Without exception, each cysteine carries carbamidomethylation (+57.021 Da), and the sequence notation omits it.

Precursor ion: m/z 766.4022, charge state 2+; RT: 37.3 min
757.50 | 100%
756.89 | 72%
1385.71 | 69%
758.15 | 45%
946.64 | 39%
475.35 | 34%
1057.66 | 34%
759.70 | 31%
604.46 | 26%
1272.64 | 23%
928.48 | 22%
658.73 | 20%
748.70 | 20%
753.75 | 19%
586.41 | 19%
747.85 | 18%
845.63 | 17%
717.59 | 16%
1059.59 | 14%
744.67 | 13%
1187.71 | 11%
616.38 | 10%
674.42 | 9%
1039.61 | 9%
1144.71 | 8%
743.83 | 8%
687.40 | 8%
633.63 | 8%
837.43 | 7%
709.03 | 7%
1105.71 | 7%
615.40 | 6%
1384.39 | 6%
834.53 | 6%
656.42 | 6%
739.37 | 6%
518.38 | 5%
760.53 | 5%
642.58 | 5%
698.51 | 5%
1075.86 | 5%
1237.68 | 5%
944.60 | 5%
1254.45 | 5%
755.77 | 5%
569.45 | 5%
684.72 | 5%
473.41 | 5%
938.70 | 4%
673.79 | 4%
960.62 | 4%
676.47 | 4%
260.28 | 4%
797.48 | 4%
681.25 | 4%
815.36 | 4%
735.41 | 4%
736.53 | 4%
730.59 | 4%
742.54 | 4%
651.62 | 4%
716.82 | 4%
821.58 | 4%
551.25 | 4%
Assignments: 757.50 precursor-H2O++, 1385.71 b12, 946.64 y8, 475.35 y4, 1057.66 b9, 604.46 y5, 1272.64 b11, 928.48 b8, 658.73 y11++, 586.41 b5, 845.63 y7, 717.59 y6, 1059.59 y9, 1187.71 y10, 1039.61 b9-H2O, 1144.71 b10, 687.40 b6, 709.03 y12++, 569.45 b5-NH3, 473.41 b4, 260.28 y2, 797.48 b7-H2O, 815.36 b7
Peptide: DTQQLTQIESQLK
Estimated confidence: 99%
Runners-up: n/a
PTMs: none
Formula: C64H110N18O25
Theoretical neutral mass: 1530.7890 Da
Backbone bonds with an ion: 12 of 12
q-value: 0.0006
Observed mass: 1530.790 Da
Order taken from the database: none

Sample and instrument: Gel-free/label-free proteomics of soybean root including hypocotyl; protein extraction, tryptic digestion, nanoLC-MS/MS on an LTQ Orbitrap. Enzyme used for proteolysis: trypsin. What were the spectra measured on? LTQ Orbitrap. Low-resolution MS/MS; allow 0.5 m/z on fragment masses.